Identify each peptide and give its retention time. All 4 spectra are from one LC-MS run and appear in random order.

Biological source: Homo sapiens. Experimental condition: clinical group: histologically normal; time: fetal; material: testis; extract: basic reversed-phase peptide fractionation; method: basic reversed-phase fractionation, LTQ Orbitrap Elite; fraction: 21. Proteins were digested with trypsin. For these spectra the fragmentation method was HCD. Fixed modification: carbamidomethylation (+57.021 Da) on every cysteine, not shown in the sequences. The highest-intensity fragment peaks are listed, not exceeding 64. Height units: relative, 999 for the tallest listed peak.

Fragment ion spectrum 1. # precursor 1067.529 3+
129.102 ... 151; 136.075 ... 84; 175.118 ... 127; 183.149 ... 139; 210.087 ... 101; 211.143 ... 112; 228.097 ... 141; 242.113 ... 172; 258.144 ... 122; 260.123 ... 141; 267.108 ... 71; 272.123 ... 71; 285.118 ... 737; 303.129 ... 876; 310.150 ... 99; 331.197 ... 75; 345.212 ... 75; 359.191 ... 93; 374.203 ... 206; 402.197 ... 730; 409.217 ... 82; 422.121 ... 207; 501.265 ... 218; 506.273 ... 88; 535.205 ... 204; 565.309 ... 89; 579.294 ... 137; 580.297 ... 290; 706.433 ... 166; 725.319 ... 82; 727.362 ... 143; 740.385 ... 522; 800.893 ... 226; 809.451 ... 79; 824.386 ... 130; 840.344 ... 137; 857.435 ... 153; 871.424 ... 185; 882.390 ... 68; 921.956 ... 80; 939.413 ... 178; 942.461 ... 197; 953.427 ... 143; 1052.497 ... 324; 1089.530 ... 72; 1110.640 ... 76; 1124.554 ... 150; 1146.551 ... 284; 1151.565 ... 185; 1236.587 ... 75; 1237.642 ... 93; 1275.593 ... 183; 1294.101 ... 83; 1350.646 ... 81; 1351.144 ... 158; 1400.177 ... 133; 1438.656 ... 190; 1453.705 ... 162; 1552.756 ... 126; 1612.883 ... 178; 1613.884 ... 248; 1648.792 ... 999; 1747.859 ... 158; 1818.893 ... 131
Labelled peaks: 1648.792 y14; 303.129 b3; 285.118 b3-H2O; 402.197 b4; 740.385 y6; 1146.551 y10; 501.265 b5; 374.203 a4; 942.461 y8; 1438.656 y12; 871.424 y7; 1275.593 y11; 1747.859 y15; 1351.144 y25++ isotope; 228.097 b2-H2O; 183.149 int. PI-CO; 1400.177 y26++; 1818.893 y16; 175.118 y1; 1552.756 b16; 258.144 int. TGV; 211.143 int. PI; 310.150 int. THA; 506.273 y4; 136.075 imm Y; 1294.101 y24++; 409.217 int. VTHA; 1350.646 y25++; 1236.587 y23++; 1089.530 y9; 272.123 int. DGV
Sequence: [Carbamyl]-TTGVVLDSGDGVTHAVPIYEGFAMPHSIMR
P(correct): 0.99
tR = 59.2 min

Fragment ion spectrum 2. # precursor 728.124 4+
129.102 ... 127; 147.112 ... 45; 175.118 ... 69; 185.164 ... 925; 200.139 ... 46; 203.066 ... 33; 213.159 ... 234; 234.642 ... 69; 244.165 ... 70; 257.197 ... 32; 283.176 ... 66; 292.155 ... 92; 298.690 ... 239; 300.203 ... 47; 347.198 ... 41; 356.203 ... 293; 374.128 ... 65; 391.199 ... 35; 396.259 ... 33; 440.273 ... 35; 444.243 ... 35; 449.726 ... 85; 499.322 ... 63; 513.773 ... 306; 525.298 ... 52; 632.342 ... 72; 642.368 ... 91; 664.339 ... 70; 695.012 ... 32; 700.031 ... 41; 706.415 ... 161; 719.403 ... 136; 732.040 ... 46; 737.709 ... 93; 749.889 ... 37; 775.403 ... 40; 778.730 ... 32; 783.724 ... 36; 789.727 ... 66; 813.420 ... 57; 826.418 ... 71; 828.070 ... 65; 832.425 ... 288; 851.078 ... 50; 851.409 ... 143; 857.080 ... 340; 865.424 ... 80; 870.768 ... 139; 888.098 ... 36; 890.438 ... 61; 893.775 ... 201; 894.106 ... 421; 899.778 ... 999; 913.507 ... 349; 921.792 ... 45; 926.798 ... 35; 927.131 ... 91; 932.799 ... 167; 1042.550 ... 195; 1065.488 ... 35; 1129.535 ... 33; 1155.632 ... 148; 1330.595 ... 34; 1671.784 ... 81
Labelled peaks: 899.778 y23+++; 185.164 a2; 513.773 y8++; 356.203 y5++; 832.425 y21+++; 298.690 y4++; 213.159 b2; 932.799 y24+++; 870.768 y22+++; 129.102 y1-H2O; 737.709 y18+++; 632.342 y15+++; 826.418 y6; 374.128 int. SDGN; 147.112 y1; 921.792 b24+++; 347.198 y5-H2O++; 775.403 y19+++; 440.273 y3; 203.066 int. SD
Sequence: LVSDGNINSDRIQEKVDSIDDRHRK
P(correct): 0.99
tR = 28.9 min

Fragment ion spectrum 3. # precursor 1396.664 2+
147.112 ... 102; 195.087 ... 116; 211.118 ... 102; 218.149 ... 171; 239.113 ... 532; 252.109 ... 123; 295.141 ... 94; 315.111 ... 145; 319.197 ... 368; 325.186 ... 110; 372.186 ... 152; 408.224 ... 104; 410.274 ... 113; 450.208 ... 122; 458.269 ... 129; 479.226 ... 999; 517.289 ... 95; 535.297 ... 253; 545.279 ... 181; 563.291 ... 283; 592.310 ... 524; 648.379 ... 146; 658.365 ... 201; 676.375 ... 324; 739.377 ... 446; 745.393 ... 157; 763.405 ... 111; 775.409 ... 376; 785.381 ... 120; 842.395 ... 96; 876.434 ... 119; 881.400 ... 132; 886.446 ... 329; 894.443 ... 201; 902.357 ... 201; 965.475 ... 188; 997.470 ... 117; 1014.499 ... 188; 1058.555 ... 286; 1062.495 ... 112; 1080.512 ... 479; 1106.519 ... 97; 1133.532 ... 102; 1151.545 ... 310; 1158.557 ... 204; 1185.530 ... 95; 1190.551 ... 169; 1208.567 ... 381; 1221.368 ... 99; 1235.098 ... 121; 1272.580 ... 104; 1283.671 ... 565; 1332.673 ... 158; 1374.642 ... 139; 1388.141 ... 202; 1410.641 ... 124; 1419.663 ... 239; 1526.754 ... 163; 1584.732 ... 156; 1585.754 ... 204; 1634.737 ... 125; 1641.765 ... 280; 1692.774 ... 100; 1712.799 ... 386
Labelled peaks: 479.226 y4; 239.113 b2; 592.310 y5; 1080.512 b11; 739.377 y6; 1712.799 y16; 1208.567 b13; 319.197 y3; 886.446 y7; 676.375 b7; 1151.545 b12; 563.291 b6; 1641.765 y15; 535.297 a6; 1419.663 b15; 1158.557 y10; 1388.141 precursor-NH3++; 894.443 b9; 658.365 b7-H2O; 965.475 b10; 1014.499 y8; 545.279 b6-H2O; 218.149 y2; 1190.551 b13-H2O; 745.393 b8-H2O; 1584.732 y14; 648.379 a7; 881.400 b19-NH3++; 450.208 b5; 876.434 b9-H2O; 997.470 y8-NH3; 1062.495 b11-H2O; 763.405 b8; 325.186 int. GPGI; 408.224 int. FFI; 211.118 a2; 147.112 y1; 1133.532 b12-H2O; 295.141 int. FF
Sequence: HTGPGILSMAN[Deamidated]AGPNTNGSQFFICTAK
P(correct): 0.99
tR = 51.0 min

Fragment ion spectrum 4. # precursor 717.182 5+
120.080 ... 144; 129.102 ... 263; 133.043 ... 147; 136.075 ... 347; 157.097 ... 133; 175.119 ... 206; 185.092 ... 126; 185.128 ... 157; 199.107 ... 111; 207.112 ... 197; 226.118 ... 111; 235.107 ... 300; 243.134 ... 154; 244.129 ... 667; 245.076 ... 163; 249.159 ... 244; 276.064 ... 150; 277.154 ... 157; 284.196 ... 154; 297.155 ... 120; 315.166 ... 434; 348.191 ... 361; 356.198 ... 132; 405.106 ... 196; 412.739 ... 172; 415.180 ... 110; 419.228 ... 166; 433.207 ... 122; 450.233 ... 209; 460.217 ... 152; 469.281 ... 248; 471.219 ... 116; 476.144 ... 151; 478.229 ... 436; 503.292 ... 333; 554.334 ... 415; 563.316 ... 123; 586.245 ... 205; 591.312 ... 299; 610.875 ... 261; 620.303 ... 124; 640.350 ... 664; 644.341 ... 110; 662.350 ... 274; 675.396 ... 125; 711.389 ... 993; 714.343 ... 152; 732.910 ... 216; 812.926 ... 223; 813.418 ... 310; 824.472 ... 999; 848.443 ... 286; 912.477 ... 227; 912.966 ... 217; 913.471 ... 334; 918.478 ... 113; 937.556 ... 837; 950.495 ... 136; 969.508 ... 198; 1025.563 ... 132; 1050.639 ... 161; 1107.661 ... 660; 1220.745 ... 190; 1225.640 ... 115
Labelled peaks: 824.472 y7; 711.389 y6; 937.556 y8; 244.129 b3; 640.350 y5; 1107.661 y10; 478.229 b5; 315.166 b4; 554.334 y10++; 348.191 int. AYI; 136.075 imm Y; 913.471 y16++ isotope; 503.292 y4; 235.107 int. AY; 591.312 b6; 848.443 y15++; 662.350 b7; 129.102 int. GV-CO; 610.875 y11++; 469.281 y8++; 249.159 int. YI-CO; 812.926 y14++; 912.966 y16++; 732.910 y13++; 450.233 a5; 175.119 y1; 969.508 y17++; 207.112 int. AY-CO; 405.106 int. CDE; 1220.745 y11; 412.739 y7++; 419.228 int. AYIA; 245.076 int. DE; 1050.639 y9; 277.154 int. YI; 185.128 int. IA; 284.196 int. LGI; 243.134 int. IE; 460.217 b5-H2O; 476.144 int. EACD; 276.064 int. CD; 133.043 imm C(cam); 950.495 y27+++; 157.097 int. GV; 356.198 y6++; 185.092 int. PS; 675.396 y12++; 563.316 a6; 297.155 b4-H2O; 471.219 int. PSGSAA; 226.118 b3-H2O; 415.180 int. DELG; 644.341 b7-H2O
Sequence: SGVAYIAAPSGSAADKVVIEACDELGIILAHTNLR
P(correct): 0.99
tR = 77.5 min